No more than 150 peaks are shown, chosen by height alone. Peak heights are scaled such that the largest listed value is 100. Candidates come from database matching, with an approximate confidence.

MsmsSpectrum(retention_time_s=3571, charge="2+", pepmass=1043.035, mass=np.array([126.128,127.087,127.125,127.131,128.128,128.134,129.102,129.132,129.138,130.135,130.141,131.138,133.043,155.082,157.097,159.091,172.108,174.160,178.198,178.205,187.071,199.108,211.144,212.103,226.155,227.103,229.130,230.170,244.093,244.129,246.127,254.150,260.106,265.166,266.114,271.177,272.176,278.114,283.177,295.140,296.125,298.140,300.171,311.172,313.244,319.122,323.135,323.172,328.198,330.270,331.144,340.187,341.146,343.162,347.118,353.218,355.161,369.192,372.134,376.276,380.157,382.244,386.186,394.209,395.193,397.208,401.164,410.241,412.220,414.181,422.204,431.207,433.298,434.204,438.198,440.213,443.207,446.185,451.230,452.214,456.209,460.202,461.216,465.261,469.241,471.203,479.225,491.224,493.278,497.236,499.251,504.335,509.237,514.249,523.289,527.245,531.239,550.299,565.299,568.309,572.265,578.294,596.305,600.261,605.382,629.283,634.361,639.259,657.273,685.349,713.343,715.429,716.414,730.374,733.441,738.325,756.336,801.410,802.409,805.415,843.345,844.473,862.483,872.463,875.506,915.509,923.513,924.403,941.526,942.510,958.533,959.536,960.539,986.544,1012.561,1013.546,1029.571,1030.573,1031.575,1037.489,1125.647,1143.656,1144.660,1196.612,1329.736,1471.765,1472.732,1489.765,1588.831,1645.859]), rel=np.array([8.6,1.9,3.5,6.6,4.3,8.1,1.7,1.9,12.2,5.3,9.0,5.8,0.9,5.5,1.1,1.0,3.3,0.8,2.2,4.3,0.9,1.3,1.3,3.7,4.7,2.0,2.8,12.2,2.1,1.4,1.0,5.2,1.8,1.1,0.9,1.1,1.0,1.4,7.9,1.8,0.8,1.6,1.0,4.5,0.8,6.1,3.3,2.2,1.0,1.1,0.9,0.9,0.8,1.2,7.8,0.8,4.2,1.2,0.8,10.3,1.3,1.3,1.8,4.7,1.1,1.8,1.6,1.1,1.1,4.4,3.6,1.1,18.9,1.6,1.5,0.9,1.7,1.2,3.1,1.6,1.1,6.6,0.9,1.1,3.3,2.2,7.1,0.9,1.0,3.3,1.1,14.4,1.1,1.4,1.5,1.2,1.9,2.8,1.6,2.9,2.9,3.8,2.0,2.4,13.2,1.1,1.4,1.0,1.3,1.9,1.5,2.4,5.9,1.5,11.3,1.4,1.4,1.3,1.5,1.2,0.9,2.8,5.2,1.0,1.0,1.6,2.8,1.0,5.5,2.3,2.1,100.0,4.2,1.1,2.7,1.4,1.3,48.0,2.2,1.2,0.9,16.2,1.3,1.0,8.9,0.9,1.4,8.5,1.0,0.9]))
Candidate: VGEGPGVC[Carbamidomethyl]WLAPEQTAGK[TMT6plex] (99%)
Modifications: carbamidomethylation on C8 and a TMT 6/10/11-plex tag on K18 | Formula: C89[13C]4H146N23[15N]O28S | Share of listed intensity explained: 80% | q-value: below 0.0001 | Protein: Aminopeptidase B (Rnpep, Q8VCT3) | Residues: 144-161 | Taxon: Mus musculus | Observed mass: 2084.055 Da
Peak identities: y(7) (959.536) | y(8) (1030.573) | y(2) (433.298) | y(9) (1143.656) | y(3) (504.335) | y(4) (605.382) | intact tag (230.170) | tag reporter (129.138) | y(5) (733.441) | y(1) (376.276) | tag reporter (130.141) | y(10) (1329.736) | tag reporter (126.128) | y(11) (1489.765) | tag reporter (128.134) | internal-C[Carbamidomethyl]W (347.118) | b(6)-H2O (479.225) | internal-C[Carbamidomethyl]WL (460.202) | tag reporter (127.131) | internal-C[Carbamidomethyl]W-CO (319.122) | y(5)-NH3 (716.414) | tag reporter (131.138) | y(7)-H2O (941.526) | internal-GP (155.082) | tag reporter (130.135) | y(6) (862.483) | internal-PGV (254.150) | internal-GPGV (311.172) | internal-PGVC[Carbamidomethyl] (414.181) | tag reporter (128.128) | y(7) M+1 (960.539) | internal-PEQ (355.161) | b(7)-H2O (578.294) | internal-GPG (212.103) | b(5)-H2O (422.204) | tag reporter (127.125) | b(6) (497.236) | a(6) (469.241) | a(7) (568.309) | y(6)-H2O (844.473) | y(8)-H2O (1012.561) | y(5)-H2O (715.429) | internal-PGVC[Carbamidomethyl]W (600.261) | y(7)-NH3 (942.510) | y(8) M+1 (1031.575) | internal-GEG (244.093) | internal-PE (227.103) | b(7) (596.305) | internal-C[Carbamidomethyl]WLA (531.239) | tag reporter (129.132) | internal-GP-CO (127.087) | internal-VC[Carbamidomethyl] (260.106) | internal-APE (298.140) | internal-PGVC[Carbamidomethyl]WL (713.343) | y(11)-NH3 (1472.732) | y(8)-NH3 (1013.546) | b(8)-H2O (738.325) | b(8) (756.336) | internal-PE-CO (199.108) | y(9) M+1 (1144.660) | internal-PEQTA (527.245) | b(10)-H2O (1037.489) | b(4) (343.162) | internal-VC[Carbamidomethyl]W (446.185) | internal-PEQT (456.209) | a(5) (412.220) | b(2) (157.097) | internal-WL (300.171) | internal-WL-CO (272.176) | y(12) (1588.831) | b(9)-H2O (924.403) | imm. W (159.091) | y(11)-H2O (1471.765) | y(13) (1645.859) | y(9)-H2O (1125.647) | b(5) (440.213) | internal-GE (187.071) | imm. C(cam) (133.043) | internal-GEGP (341.146)

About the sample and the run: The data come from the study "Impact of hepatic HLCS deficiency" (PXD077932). Sample: Mus musculus. Liver lysed in 8 M urea/TEAB, digested with LysC and trypsin, TMT 10-plex labelled, basic pH reverse-phase fractionation into 24 fractions, each run 2 h on Easy nLC 1200 with Orbitrap Fusion Lumos, HCD MS2. Conditions of this sample: run type: fraction series; material: liver; genotype: Hlcs floxed; time: 24 h fasted; tmt mix: eGFP-injected control and iCre-injected Hlcs liver knockout; fraction: 16. Protease: trypsin. Spectra were acquired by HCD fragmentation; the instrument was Orbitrap Fusion Lumos.